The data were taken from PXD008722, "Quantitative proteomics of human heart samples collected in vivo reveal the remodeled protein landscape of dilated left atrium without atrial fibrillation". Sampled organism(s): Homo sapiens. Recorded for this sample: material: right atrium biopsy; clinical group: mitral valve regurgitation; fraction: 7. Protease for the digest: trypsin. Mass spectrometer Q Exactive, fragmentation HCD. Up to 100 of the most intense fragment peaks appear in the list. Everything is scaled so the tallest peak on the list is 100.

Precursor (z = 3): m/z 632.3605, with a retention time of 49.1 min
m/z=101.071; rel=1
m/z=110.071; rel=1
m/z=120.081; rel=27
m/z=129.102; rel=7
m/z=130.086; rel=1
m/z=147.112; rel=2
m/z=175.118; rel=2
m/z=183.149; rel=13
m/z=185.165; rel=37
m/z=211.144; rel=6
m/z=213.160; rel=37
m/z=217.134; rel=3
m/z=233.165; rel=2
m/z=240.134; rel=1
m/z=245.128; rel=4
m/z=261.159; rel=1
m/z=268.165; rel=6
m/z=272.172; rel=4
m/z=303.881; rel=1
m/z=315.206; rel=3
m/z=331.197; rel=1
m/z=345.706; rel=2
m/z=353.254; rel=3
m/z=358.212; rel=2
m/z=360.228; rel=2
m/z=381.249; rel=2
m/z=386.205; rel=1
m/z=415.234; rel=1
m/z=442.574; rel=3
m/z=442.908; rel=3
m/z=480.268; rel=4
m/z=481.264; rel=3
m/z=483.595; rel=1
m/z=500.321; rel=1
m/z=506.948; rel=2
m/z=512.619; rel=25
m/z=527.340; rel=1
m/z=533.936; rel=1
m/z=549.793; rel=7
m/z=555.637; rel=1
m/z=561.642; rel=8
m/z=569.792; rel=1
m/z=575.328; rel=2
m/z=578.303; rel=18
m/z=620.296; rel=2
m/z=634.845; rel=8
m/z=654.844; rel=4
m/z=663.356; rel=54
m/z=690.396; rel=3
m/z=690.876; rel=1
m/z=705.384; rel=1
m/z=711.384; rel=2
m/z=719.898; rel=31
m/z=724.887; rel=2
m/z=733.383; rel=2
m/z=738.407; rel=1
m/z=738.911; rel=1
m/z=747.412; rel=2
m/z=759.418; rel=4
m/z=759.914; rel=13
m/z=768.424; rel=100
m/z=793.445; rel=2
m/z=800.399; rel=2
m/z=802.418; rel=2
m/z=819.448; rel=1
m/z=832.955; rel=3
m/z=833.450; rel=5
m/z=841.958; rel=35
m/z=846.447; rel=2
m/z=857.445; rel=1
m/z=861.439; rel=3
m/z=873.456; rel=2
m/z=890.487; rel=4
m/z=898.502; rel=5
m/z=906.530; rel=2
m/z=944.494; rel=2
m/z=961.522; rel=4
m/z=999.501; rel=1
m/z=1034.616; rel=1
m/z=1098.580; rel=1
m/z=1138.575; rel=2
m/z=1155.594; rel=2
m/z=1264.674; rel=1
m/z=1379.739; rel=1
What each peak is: 175.118 is y1 +R; 272.172 is y2 +P; 527.340 is y4 +VR; 345.706 is y5(2+) +Y; 819.448 is y6 +E; 890.487 is y7 +A; 961.522 is y8 +A; 481.264 is y8(2+); 1098.580 is y9 +H; 549.793 is y9(2+); 1155.594 is y10 +G; 578.303 is y10(2+); 634.845 is y11(2+) +L; 663.356 is y12(2+) +G; 719.898 is y13(2+) +L; 768.424 is y14(2+) +P; 512.619 is y14(3+); 841.958 is y15(2+) +F; 561.642 is y15(3+); 898.502 is y16(2+) +L; 213.160 is b2 +VL; 360.228 is b3 +F; 802.418 is y6-17; 873.456 is y7-17; 944.494 is y8-17; 1138.575 is y10-17; 569.792 is y10-17(2+); 654.844 is y12-17(2+); 711.384 is y13-17(2+); 759.418 is y14-18(2+); 759.914 is y14-17(2+); 832.955 is y15-18(2+); 833.450 is y15-17(2+); 185.165 is a2; 183.149 is internal PL-28; 211.144 is internal PL; 217.134 is internal FP-28; 233.165 is internal LF-28; 245.128 is internal FP; 261.159 is internal LF; 268.165 is internal PLG; 358.212 is internal LFP; 381.249 is internal PLGL; 415.234 is internal FPLG; 575.328 is internal PLGLGH; 110.071 is immonium H; 120.081 is immonium F
Candidate peptides:
1. VLFPLGLGHAAEYVRPR - very high
PTMs: none; Calculated mass: 1894.0577 Da; Precursor error: +1.0 ppm; Cleavages seen: 15 of 16; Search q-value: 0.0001; Protein match: Ubiquinone biosynthesis monooxygenase COQ6, mitochondrial (COQ6, Q9Y2Z9); Protein positions: 344-360; Neutral mass: 1894.060 Da; Order not shown by the fragments: V14-R15